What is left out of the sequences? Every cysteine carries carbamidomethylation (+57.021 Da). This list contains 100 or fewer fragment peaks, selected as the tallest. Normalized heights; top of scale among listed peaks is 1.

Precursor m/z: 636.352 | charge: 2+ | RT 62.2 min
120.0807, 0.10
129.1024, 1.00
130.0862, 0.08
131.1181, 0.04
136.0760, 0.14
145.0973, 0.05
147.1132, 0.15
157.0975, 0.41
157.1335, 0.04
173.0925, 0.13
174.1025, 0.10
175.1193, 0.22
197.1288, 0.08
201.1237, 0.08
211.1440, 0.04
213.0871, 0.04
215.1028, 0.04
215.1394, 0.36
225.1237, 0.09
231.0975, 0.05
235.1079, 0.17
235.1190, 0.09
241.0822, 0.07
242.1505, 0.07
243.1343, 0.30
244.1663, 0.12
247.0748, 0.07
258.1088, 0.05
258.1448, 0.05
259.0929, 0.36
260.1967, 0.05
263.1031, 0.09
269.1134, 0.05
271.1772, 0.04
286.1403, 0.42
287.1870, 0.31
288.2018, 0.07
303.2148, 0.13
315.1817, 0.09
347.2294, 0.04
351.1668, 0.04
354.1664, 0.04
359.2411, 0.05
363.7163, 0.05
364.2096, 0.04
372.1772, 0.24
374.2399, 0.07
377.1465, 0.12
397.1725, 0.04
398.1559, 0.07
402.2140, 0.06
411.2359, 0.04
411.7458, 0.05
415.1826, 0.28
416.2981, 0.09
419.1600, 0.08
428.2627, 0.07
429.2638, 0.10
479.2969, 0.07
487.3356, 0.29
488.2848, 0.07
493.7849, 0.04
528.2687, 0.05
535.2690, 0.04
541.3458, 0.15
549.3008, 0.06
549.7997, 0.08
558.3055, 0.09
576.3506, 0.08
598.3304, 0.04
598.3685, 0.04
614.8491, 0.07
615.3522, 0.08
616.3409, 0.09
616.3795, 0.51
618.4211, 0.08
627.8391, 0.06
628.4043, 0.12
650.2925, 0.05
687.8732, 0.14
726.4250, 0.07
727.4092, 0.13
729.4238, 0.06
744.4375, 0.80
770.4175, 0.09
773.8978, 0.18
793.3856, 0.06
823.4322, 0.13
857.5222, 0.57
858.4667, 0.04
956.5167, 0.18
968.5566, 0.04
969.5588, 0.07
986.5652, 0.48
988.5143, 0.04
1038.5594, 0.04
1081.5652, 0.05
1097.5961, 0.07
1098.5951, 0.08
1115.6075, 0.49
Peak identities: 129.10 a1 | 130.09 y1-NH3 | 147.11 y1 | 157.10 b1 | 215.14 int. EL-CO | 225.12 int. EL-H2O | 231.10 int. EE-CO | 241.08 int. EE-H2O | 242.15 int. LQ | 243.13 int. EL | 258.11 int. QE | 258.14 a2 | 259.09 int. EE | 286.14 b2 | 303.21 y2 | 354.17 int. EEL-H2O | 363.72 y6-H2O²⁺ | 364.21 y6-NH3²⁺ | 372.18 int. EEL | 397.17 b3-H2O | 415.18 b3 | 416.30 y3 | 429.26 y7²⁺ | 487.34 y4 | 493.78 y8²⁺ | 528.27 b4 | 549.30 y9-H2O²⁺ | 549.80 y9-NH3²⁺ | 558.31 y9²⁺ | 598.37 y5-H2O | 616.38 y5 | 627.84 precursor-NH3²⁺ | 726.43 y6-H2O | 727.41 y6-NH3 | 744.44 y6 | 857.52 y7 | 968.56 y8-H2O | 986.57 y8 | 1097.60 y9-H2O | 1098.60 y9-H2O iso1 | 1115.61 y9
Assignment: (carb)-IEELQEALRK 0.99
Elemental formula: C54H94N16O19
Matched intensity: 63%
Bonds covered: 9 of 9
Protein match: Protein Hook homolog 3 (HOOK3, Q86VS8)
Organism: Homo sapiens
Order not shown by the fragments: none

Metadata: Material from Homo sapiens was analysed. Recorded for this sample: clinical group: histologically normal; time: adult; material: CD4+ T cells; extract: basic reversed-phase peptide fractionation; method: basic reversed-phase fractionation, LTQ Orbitrap Elite; fraction: 10. Digested with trypsin. Peptide fragmentation: HCD.